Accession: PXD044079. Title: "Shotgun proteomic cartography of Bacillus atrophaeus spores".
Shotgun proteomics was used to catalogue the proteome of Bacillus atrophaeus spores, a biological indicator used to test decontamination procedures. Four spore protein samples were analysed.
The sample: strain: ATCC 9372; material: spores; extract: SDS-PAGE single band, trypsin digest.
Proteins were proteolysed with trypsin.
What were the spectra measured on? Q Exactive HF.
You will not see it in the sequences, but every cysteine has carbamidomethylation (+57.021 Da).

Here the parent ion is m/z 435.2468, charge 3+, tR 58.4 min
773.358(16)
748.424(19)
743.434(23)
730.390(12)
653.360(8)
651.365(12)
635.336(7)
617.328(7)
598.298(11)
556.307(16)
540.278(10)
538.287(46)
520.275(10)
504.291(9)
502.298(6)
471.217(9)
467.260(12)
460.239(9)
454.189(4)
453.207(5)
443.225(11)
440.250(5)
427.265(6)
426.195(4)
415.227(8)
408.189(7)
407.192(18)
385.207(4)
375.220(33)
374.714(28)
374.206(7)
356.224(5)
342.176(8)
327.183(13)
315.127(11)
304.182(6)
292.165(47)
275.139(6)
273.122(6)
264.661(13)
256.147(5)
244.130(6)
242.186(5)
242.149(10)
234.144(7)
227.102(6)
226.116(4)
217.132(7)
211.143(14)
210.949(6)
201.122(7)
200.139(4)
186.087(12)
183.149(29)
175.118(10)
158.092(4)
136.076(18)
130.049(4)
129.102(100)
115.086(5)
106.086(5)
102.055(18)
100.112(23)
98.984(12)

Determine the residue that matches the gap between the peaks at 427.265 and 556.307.
The separation is 129.042, consistent with glutamate (E) at residue mass 129.043.

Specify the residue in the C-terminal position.
Leucine or isoleucine, L/I.

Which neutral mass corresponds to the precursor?
1302.719 Da, found by subtracting 1.00728 from the m/z and multiplying the difference by 3.

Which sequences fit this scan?
LKNAEPIYKDL - 0.99

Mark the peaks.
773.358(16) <?>
748.424(19) <y6>
743.434(23) <?>
730.390(12) <?>
653.360(8) <b6>
651.365(12) <y5>
635.336(7) <?>
617.328(7) <internal-PIYKD>
598.298(11) <?>
556.307(16) <b5>
540.278(10) <?>
538.287(46) <y4>
520.275(10) <y4-18>
504.291(9) <?>
502.298(6) <internal-PIYK>
471.217(9) <?>
467.260(12) <?>
460.239(9) <?>
454.189(4) <?>
453.207(5) <?>
443.225(11) <internal-KNAE>
440.250(5) <?>
427.265(6) <b4>
426.195(4) <?>
415.227(8) <?>
408.189(7) <?>
407.192(18) <internal-YKD>
385.207(4) <?>
375.220(33) <y3>
374.714(28) <y6^2>
374.206(7) <internal-PIY>
356.224(5) <b3>
342.176(8) <?>
327.183(13) <b6^2>
315.127(11) <internal-NAE>
304.182(6) <?>
292.165(47) <?>
275.139(6) <?>
273.122(6) <?>
264.661(13) <?>
256.147(5) <?>
244.130(6) <?>
242.186(5) <b2>
242.149(10) <?>
234.144(7) <?>
227.102(6) <?>
226.116(4) <?>
217.132(7) <?>
211.143(14) <?>
210.949(6) <?>
201.122(7) <?>
200.139(4) <?>
186.087(12) <?>
183.149(29) <?>
175.118(10) <?>
158.092(4) <?>
136.076(18) <imm Y>
130.049(4) <?>
129.102(100) <?>
115.086(5) <?>
106.086(5) <?>
102.055(18) <imm E>
100.112(23) <?>
98.984(12) <?>

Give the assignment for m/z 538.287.
m/z 538.287, ion y4, the last 4 residues (YKDL), charge 1+.